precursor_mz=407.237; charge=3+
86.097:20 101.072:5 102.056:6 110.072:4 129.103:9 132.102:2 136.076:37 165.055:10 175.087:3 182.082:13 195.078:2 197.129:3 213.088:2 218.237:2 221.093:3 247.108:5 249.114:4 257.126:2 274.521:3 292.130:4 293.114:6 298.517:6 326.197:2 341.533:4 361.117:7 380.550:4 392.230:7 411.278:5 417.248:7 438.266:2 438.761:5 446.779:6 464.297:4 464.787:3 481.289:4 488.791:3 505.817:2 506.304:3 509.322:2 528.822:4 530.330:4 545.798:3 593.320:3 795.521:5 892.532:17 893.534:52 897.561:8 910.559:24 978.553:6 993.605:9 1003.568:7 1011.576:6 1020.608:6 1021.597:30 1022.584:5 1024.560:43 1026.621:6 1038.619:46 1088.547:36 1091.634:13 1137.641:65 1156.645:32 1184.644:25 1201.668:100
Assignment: QLRKIRDQY, probability 99%
Mods: none
Molecular formula: C53H90N18O15
Calculated monoisotopic mass: 1218.6833 Da
Bonds covered: 4 of 8
Protein: Phosphatidylinositol 3-kinase regulatory subunit beta (PIK3R2, O00459)
Position in protein: 569-577
Residues whose order the peaks leave open: R3-D7
Annotated peaks:
86.097 20 immonium L/I
101.072 5 a1
102.056 6 ?
110.072 4 ?
129.103 9 ?
132.102 2 ?
136.076 37 immonium Y
165.055 10 ?
175.087 3 ?
182.082 13 y1
195.078 2 ?
197.129 3 ?
213.088 2 ?
218.237 2 ?
221.093 3 ?
247.108 5 ?
249.114 4 ?
257.126 2 ?
274.521 3 ?
292.130 4 y2-H2O
293.114 6 y2-NH3
298.517 6 ?
326.197 2 ?
341.533 4 ?
361.117 7 ?
380.550 4 ?
392.230 7 ?
411.278 5 ?
417.248 7 ?
438.266 2 ?
438.761 5 ?
446.779 6 b7-H2O++
464.297 4 ?
464.787 3 ?
481.289 4 ?
488.791 3 ?
505.817 2 ?
506.304 3 ?
509.322 2 b4-NH3
528.822 4 ?
530.330 4 ?
545.798 3 ?
593.320 3 ?
795.521 5 ?
892.532 17 ?
893.534 52 b7-NH3
897.561 8 ?
910.559 24 b7
978.553 6 y7
993.605 9 ?
1003.568 7 ?
1011.576 6 ?
1020.608 6 b8-H2O
1021.597 30 b8-NH3
1022.584 5 ?
1024.560 43 ?
1026.621 6 ?
1038.619 46 b8
1088.547 36 ?
1091.634 13 y8
1137.641 65 ?
1156.645 32 ?
1184.644 25 ?
1201.668 100 ?

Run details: This one is from Homo sapiens. Sample details: extract: MHC class I immunoprecipitated peptides. Was there a digestion step? No, the peptides were measured without protease treatment. Measured on orbitrap.